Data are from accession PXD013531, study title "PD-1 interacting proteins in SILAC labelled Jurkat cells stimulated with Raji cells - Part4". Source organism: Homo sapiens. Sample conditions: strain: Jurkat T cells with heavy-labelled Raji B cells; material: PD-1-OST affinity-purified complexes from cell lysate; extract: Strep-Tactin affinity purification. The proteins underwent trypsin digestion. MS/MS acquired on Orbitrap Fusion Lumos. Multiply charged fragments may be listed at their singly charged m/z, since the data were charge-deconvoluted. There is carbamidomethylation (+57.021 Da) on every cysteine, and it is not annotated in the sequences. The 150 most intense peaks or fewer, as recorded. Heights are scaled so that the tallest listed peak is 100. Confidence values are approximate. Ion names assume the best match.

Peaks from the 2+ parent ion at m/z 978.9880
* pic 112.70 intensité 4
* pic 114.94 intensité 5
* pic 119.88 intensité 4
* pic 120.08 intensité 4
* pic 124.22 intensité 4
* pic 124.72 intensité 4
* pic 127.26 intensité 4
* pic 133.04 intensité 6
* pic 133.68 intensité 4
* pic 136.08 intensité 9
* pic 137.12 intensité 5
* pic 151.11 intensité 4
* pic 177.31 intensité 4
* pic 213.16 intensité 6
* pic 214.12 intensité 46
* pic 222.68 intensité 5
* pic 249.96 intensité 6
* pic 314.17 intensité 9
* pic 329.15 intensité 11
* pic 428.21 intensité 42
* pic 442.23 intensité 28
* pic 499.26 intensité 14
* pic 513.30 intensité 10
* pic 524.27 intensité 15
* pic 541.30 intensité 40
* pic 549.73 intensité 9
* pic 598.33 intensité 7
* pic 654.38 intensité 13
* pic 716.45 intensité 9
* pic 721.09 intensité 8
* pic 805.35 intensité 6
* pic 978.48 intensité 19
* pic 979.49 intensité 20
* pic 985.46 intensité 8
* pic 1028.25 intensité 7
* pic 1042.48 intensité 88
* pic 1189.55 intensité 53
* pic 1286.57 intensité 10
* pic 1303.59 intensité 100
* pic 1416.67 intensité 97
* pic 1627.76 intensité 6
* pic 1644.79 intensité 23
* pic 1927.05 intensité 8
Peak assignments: 120.08 -> immonium F, 137.12 -> y1-H2O, 214.12 -> b2, 329.15 -> internal-NVD, 428.21 -> b4, 442.23 -> internal-NVDI, 499.26 -> y4, 513.30 -> a5, 524.27 -> b5-NH3, 541.30 -> b5, 598.33 -> y5, 654.38 -> b6, 985.46 -> y8, 1042.48 -> y9, 1189.55 -> y10, 1286.57 -> y11-NH3, 1303.59 -> y11, 1416.67 -> y12, 1627.76 -> y14-NH3, 1644.79 -> y14
Top candidate: VNVDIINFGEEEVNTEK[+8.0142], probability 0.99
Mods: a heavy SILAC label on K17
Elemental formula: C78[13C]6H133N19[15N]2O32
Calculated monoisotopic mass: 1955.9568 Da
Mass error: +2.4 ppm
Matched intensity: 79%
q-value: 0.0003
Precursor neutral mass: 1955.961 Da
Order not fixed by the main ion series: V1-N2, N14-K17